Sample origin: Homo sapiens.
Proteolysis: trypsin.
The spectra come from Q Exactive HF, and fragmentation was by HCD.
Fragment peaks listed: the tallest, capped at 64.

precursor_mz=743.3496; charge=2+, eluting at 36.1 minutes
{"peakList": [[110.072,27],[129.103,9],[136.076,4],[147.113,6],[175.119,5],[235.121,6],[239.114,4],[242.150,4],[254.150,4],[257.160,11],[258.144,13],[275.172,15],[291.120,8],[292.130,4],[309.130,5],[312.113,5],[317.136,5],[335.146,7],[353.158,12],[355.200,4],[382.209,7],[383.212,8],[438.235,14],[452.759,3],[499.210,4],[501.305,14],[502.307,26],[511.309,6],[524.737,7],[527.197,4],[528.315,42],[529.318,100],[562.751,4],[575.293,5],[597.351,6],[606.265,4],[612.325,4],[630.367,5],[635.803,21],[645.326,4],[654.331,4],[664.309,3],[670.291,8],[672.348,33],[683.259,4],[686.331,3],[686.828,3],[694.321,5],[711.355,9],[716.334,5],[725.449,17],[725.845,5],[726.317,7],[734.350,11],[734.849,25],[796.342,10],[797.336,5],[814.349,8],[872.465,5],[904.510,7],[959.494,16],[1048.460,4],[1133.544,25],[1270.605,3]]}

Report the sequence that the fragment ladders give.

Precursor (2+) at m/z 743.3496: neutral mass 1484.685 Da.

Series: y; read from: C-terminus; start: water plus a proton (19.018):
y1 147.113: +128.095 = K
y2 275.172: +128.059 = Q
y3 438.235: +163.063 = Y
y4 575.293: +137.058 = H
y5 672.348: +97.055 = P
y7 872.465: +200.117 = tentatively L/I + S, or T + V, order unknown
y8 959.494: +87.029 = S
y9 1133.544: +174.050 = C(+71.04)
y10 1270.605: +137.061 = H
MH+ exceeds the last y ion by 215.09, corresponding to tentatively N + T, or Q + S, order unknown

Starting from a proton (1.007), the b series reads from the N-terminus:
b(n) 353.158: +352.151 = a stretch of undetermined residues
b(n) 527.197: +174.039 = C(+71.04)
b(n) 814.349: +287.152 = tentatively M + R, order unknown
b(n) 1048.460: +234.111 = tentatively A + Y, or F + S, or H + P, order unknown
Last b -> MH+ - H2O (whole peptide): 419.22 = a stretch of undetermined residues

Reading, N- to C-terminus: [215.09 Da]HC(+71.04)S[200.117 Da]PHYQK (unresolved stretches are given as masses).

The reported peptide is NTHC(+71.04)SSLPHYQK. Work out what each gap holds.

The gap of 215.09 is NT, calculated 215.091.
The gap of 200.117 is SL, calculated 200.116.
The peptide's calculated mass is 1484.683 Da.

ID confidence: very high, 99%
Peak labels:
147.113,y(1)
275.172,y(2)
438.235,y(3)
575.293,y(4)
672.348,y(5)
872.465,y(7)
959.494,y(8)
1133.544,y(9)
1270.605,y(10)
635.803,y(10)²⁺
686.331,y(11)²⁺
353.158,b(3)
527.197,b(4)
814.349,b(7)
1048.460,b(9)
524.737,b(9)²⁺
606.265,b(10)²⁺
670.291,b(11)²⁺
129.103,y(1)-H2O
257.160,y(2)-H2O
258.144,y(2)-NH3
335.146,b(3)-H2O
683.259,b(6)-H2O
796.342,b(7)-H2O
797.336,b(7)-NH3
499.210,a(4)
734.350,precursor-H2O²⁺
734.849,precursor-NH3²⁺
235.121,int PH
239.114,int TH
292.130,int YQ
312.113,int HC(+71.04)
110.072,immonium H
136.076,immonium Y
686.828,y(11)²⁺+i